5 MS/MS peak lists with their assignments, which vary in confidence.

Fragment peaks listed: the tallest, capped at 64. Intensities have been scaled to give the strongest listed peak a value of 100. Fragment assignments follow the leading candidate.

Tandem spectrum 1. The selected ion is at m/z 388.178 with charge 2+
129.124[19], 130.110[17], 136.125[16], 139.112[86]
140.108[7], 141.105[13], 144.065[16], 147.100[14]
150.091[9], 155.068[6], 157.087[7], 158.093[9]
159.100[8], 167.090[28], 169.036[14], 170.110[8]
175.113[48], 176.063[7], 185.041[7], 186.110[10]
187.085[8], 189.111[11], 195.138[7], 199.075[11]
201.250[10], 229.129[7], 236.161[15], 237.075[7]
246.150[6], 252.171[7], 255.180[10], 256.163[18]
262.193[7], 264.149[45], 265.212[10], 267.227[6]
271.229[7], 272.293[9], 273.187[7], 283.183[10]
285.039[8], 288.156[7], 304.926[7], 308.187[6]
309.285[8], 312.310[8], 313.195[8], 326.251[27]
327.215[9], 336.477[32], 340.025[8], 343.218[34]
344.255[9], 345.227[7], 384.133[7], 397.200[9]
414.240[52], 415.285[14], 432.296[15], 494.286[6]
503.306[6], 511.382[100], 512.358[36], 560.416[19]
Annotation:
ion	m/z
y1-NH3	158.09
y1	175.11
y2-NH3	229.13
y2	246.15
y5^2	256.16
y3	343.22
y4-NH3	397.20
y4	414.24
y5-NH3	494.29
Sequence: S(ph)PPAPAR
Confidence: almost certain
Measured neutral mass: 774.341 Da

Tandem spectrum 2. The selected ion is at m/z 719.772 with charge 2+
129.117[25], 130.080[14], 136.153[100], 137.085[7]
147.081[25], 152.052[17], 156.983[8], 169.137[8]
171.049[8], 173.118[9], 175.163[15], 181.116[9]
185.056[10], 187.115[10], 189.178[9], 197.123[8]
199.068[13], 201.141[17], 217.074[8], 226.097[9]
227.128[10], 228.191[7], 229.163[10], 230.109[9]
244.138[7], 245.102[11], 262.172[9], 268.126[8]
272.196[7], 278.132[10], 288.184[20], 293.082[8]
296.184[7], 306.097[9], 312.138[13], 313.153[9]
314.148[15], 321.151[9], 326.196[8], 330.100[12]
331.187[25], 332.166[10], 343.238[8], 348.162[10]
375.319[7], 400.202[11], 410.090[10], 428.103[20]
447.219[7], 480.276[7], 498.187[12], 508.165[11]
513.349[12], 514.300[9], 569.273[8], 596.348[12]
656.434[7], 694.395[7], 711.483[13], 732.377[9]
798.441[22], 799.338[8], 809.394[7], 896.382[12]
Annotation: no ion series assigned
Sequence: none found
Measured neutral mass: 1437.529 Da

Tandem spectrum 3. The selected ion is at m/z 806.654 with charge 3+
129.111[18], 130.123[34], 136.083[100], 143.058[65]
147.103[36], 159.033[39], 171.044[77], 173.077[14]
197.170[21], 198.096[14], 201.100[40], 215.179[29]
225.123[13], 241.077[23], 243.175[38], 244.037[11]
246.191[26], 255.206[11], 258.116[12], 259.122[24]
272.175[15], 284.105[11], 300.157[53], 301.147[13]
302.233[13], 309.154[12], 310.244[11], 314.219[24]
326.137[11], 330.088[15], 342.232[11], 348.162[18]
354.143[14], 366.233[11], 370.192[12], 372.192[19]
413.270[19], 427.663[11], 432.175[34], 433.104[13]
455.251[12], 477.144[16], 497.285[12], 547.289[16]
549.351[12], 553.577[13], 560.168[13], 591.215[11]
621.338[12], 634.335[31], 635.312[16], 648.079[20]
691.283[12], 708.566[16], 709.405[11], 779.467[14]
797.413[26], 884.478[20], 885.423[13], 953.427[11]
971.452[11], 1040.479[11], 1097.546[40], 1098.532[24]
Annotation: no ion series assigned
Sequence: no peptide assigned
Measured neutral mass: 2416.940 Da

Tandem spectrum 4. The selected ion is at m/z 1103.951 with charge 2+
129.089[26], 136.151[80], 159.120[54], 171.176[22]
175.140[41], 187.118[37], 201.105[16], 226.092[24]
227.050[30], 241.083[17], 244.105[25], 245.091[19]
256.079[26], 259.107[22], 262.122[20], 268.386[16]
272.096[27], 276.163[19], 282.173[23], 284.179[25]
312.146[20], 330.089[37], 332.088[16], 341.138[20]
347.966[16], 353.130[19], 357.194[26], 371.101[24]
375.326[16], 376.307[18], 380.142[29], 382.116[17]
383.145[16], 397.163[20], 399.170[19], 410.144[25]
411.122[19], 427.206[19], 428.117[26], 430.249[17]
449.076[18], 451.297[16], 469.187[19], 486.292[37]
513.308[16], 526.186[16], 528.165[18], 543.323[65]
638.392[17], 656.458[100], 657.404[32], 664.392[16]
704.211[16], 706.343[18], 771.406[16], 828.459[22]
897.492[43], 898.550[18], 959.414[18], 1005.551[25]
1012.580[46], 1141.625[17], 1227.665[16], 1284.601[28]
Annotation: no ion series assigned
Sequence: unassigned
Measured neutral mass: 2205.887 Da

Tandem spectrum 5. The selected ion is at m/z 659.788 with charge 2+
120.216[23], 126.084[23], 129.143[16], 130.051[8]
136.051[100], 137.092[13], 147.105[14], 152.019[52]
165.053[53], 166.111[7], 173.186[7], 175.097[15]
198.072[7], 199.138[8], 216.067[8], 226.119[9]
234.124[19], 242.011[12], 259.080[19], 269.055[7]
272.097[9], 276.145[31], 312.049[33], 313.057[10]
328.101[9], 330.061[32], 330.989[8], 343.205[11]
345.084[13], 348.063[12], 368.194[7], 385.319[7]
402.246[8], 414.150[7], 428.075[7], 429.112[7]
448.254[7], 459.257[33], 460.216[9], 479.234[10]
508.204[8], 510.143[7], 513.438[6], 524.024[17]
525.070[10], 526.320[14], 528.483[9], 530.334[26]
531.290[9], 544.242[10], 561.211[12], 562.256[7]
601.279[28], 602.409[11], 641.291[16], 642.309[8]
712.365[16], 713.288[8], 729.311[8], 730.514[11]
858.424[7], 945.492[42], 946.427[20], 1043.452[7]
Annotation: no ion series assigned
Sequence: none found
Measured neutral mass: 1317.561 Da

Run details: Material from Mus musculus was analysed. Instrument used: Orbitrap Fusion Lumos.